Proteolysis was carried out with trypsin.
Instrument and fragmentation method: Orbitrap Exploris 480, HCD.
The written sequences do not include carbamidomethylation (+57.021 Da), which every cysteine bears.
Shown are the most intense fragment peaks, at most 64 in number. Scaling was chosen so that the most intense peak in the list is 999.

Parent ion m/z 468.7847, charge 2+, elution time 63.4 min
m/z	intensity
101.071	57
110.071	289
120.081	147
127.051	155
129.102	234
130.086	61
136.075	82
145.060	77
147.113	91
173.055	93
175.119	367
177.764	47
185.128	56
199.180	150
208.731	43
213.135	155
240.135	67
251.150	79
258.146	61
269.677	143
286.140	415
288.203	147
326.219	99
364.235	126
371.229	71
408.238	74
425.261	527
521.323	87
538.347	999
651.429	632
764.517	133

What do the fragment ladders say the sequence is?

For the precursor at m/z 468.7847 in charge state 2+, the neutral mass is 935.555 Da.

y-ion ladder, read starting at the C-terminus, from H2O plus a proton (19.018):
y1 175.119: +156.101 = R
y2 288.203: +113.084 = L/I
y3 425.261: +137.058 = H
y4 538.347: +113.086 = L/I
y5 651.429: +113.082 = L/I
y6 764.517: +113.088 = L/I
Delta mass, final y ion to intact peptide (MH+): 172.05 = a mass that would fit D + G

Start at 1.007 (a proton) and follow the b series from the N-terminus:
b2 173.055: +172.048 = a mass that would fit D + G
b3 286.140: +113.085 = L/I

Sequence with mass gaps: <gap 172.048>LLLHLR. Each L may be isoleucine.

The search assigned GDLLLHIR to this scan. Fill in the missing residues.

GD weighs 172.048, for the gap of 172.048.
The peptide's calculated mass is 935.555 Da.

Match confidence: confident
Annotation: y1 (175.119), y2 (288.203), y3 (425.261), y4 (538.347), y4 2+ (269.677), y5 (651.429), y5 2+ (326.219), y6 (764.517), b2 (173.055), b3 (286.140), y3-NH3 (408.238), y4-NH3 (521.323), a2 (145.060), a3 (258.146), internal LH (251.150), internal LLH (364.235), imm H (110.071)